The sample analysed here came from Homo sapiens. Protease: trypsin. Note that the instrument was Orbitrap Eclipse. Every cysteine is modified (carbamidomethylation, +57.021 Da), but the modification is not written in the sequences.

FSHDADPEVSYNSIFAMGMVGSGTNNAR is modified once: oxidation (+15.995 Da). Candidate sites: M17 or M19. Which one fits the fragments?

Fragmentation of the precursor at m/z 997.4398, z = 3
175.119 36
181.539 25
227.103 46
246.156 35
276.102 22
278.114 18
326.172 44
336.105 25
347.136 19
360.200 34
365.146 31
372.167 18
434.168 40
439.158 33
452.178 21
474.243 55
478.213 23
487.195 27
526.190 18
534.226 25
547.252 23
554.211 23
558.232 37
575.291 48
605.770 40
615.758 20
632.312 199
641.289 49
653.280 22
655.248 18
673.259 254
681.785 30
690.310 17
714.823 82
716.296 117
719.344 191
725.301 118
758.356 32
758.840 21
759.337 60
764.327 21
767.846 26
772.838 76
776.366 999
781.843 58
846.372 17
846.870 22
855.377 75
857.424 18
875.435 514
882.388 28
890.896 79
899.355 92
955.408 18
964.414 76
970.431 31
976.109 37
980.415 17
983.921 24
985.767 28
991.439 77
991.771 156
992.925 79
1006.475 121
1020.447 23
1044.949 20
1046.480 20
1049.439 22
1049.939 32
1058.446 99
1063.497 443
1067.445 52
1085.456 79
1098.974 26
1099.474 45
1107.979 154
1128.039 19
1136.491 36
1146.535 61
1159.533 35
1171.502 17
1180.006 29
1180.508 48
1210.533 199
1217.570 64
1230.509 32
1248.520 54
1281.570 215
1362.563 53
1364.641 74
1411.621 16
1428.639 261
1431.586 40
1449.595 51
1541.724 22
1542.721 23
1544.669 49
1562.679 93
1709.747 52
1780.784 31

Answer: M17 (FSHDADPEVSYNSIFAM(ox)GMVGSGTNNAR). b18^2+ at 992.925, y10 at 1006.475 and y11 at 1063.497: consistent with M17, not with M19.

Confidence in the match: confident, 99%
Fragment annotation:
776.366 y8
875.435 y9
1063.497 y11
1428.639 y14
673.259 b6
1281.570 y13
1210.533 y12
632.312 y6
719.344 y7
991.771 precursor-NH3^3+
1107.979 b20^2+
1006.475 y10
725.301 b13^2+
716.296 b13-H2O^2+
1058.446 b19^2+
1562.679 b14
899.355 b8
714.823 y14^2+
1085.456 b10
992.925 b18^2+
890.896 b16^2+
991.439 precursor-H2O^3+
772.838 b14-H2O^2+
964.414 b17^2+
855.377 b15^2+
1364.641 y14-CH4SO
1217.570 y13-CH4SO
1146.535 y12-CH4SO
759.337 y8-NH3
781.843 b14^2+
474.243 y4
1248.520 b11
1362.563 b12
1067.445 b10-H2O
1709.747 b15
1449.595 b13
641.289 y13^2+
1544.669 b14-H2O
1180.508 b22^2+ iso1
575.291 y5
227.103 int(PE)
1099.474 b20-NH3^2+
326.172 int(PEV)
1431.586 b13-H2O
605.770 y12^2+
558.232 b5
976.109 precursor-CH4SO^3+
175.119 y1
1136.491 b21^2+
1159.533 y22^2+
246.156 y2
360.200 y3
439.158 int(HDAD)
1230.509 b11-H2O
1049.939 b19-NH3^2+
758.356 y8-H2O
1780.784 b16
365.146 int(SYN)
681.785 b12^2+
1180.006 b22^2+
882.388 b16-NH3^2+
487.195 b4
1098.974 b20-H2O^2+
336.105 int(M(ox)GM)
534.226 b10-H2O^2+
983.921 b18-H2O^2+
1542.721 y15 iso1
276.102 int(AM(ox)G)
1541.724 y15
846.870 b15-NH3^2+
1049.439 b19-H2O^2+
452.178 int(SYNS)
615.758 b11-H2O^2+
1046.480 y20^2+
347.136 int(SYN-H2O)
372.167 b3
278.114 int(YN)
955.408 b17-H2O^2+
857.424 y9-H2O
655.248 b6-H2O
980.415 b9-H2O
1171.502 b22-NH3^2+
690.310 int(PEVSYN)
846.372 b15-H2O^2+
1411.621 y14-NH3